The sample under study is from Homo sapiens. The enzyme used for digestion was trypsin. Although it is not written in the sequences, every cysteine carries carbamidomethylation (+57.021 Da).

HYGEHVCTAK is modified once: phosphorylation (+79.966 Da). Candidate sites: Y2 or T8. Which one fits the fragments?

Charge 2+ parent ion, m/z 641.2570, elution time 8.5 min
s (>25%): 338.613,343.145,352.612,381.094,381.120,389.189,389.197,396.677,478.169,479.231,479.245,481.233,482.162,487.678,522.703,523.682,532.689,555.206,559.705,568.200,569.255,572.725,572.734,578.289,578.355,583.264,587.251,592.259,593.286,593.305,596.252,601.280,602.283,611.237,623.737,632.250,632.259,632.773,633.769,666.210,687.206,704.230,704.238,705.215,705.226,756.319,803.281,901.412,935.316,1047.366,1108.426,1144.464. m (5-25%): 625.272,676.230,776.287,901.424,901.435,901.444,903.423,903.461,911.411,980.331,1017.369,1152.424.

Answer: Y2 (HY(ph)GEHVCTAK). Y2 fits b(2) at 381.094, y(4) at 479.231 and b(7)++ at 482.162; the alternative, T8, fails to.

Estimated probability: 99%
Explained peaks: 352.612 [b(5)++], 381.094 [b(2)], 479.231 [y(4)], 482.162 [b(7)++], 523.682 [b(8)-H2O++], 532.689 [b(8)++], 568.200 [b(9)++], 572.725 [y(9)++], 578.289 [y(5)], 592.259 [precursor-H3PO4++], 632.250 [precursor-H2O++], 704.230 [b(5)], 803.281 [b(6)], 901.424 [y(8)], 1144.464 [y(9)]